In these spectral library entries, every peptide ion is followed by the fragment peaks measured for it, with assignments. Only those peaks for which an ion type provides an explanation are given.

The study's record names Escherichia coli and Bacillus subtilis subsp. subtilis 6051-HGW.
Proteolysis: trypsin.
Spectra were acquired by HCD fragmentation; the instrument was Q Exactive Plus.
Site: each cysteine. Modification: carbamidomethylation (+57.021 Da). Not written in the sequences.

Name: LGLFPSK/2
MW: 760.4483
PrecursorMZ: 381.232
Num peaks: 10
70.066 3 Imm-P
86.097 100 Imm-L/I
120.081 10 Imm-F
129.103 3 y1-H2O
143.118 4 a2
147.113 4 y1
171.113 11 b2
234.144 3 y2
331.197 39 y3
478.267 9 y4
How sure: high, 99%

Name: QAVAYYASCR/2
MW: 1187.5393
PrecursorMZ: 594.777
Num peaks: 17
136.075 12 Imm-Y
172.107 32 a2
175.120 13 y1
182.092 76 b2-H2O
200.104 47 b2
281.161 18 b3-H2O
282.145 60 b3-NH3
299.171 41 b3
352.198 15 b4-H2O
353.183 40 b4-NH3
422.183 22 y3
493.218 60 y4
585.773 88 prec-H2O++
656.280 100 y5
819.342 71 y6
890.379 90 y7
989.445 56 y8
How sure: high, 99%

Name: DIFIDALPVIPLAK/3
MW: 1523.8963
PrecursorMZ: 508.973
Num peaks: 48
120.081 35 Imm-F
129.102 6 y1-H2O
130.086 3 y1-NH3
147.113 5 y1
159.076 2 int. DA-CO
169.133 22 int. PV-CO
183.149 7 int. LP-CO
187.072 4 int. DA
197.129 25 int. PV
200.140 4 y2-H2O
201.123 100 a2
211.144 11 int. LP
214.647 2 y4++
218.150 17 y2
229.118 25 b2
233.165 29 int. IF-CO
261.160 15 int. IF
282.181 12 int. ALP
300.156 20 int. IDA
310.212 11 int. LPV
324.228 2 int. IPL
331.233 4 y3
358.175 1 b3-H2O
369.250 39 y7++
374.245 1 int. IFI
376.187 38 b3
381.250 1 int. ALPV
395.265 2 int. IPLA
407.265 5 int. PVIP
410.277 4 y4-H2O
413.238 1 int. IDAL
428.287 92 y4
447.224 15 int. FIDA
489.272 4 b4
520.351 4 int. PVIPL
541.371 25 y5
586.288 1 b5-H2O
591.387 6 int. PVIPLA
604.299 5 b5
640.440 12 y6
647.340 3 a6
657.329 2 b6-H2O
675.334 9 b6
737.492 66 y7
788.415 1 b7
850.576 3 y8
921.618 2 y9
1036.638 8 y10
How sure: high, 99%